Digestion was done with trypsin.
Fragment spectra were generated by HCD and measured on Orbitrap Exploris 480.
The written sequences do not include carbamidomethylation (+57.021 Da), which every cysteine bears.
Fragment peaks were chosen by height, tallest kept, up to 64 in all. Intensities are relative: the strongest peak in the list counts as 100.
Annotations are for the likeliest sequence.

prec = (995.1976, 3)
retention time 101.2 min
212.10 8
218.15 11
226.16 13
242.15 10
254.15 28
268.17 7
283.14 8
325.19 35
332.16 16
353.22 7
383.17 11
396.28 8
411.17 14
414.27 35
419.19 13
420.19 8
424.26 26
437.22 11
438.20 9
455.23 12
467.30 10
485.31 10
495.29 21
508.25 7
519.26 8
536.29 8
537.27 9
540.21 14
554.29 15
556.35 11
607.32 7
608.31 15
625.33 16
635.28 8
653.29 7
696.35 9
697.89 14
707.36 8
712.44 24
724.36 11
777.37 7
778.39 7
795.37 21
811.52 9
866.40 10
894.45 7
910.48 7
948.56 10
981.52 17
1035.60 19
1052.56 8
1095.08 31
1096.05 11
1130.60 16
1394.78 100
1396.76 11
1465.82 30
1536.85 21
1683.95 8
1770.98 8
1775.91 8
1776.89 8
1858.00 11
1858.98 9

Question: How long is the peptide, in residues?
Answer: The peptide is 31 residues long.

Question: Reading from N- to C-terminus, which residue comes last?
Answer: Lysine, written K.

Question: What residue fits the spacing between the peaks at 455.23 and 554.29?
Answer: Taking the difference yields 99.06, in agreement with valine (V), residue mass 99.07.

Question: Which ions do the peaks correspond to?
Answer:
1394.78 y14
325.19 PGVA internal
414.27 y4
1095.08 y22(2+)
1465.82 y15
254.15 PGV internal
424.26 PGVAV internal
712.44 y8
1536.85 y16
495.29 PGVAVA internal
1035.60 y11
625.33 b7
1130.60 y23(2+)
332.16 PAY internal
608.31 b7-17
554.29 b6
697.89 y14(2+)
419.19 PAYS internal
455.23 b5
437.22 b5-18
218.15 y2
556.35 y6
1858.00 y19
485.31 y5
242.15 AVA internal
948.56 y10
537.27 b6-17
811.52 y9
438.20 b5-17
212.10 NP internal
283.14 b3-18
536.29 b6-18
1770.98 y18
268.17 VAP internal
607.32 b7-18

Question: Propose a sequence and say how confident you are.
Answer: VSNPGVAVAPAYSSFAAPYVSHVGVAAPVAK, 99%

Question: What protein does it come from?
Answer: Putative cuticle protein (BmorCPF, C0H6C3), residues 82 to 112.

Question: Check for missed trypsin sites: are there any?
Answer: It has none.

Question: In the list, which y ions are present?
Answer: y2, y4, y5, y6, y8, y9, y10, y11, y14, y15, y16, y18, y19, y22 and y23.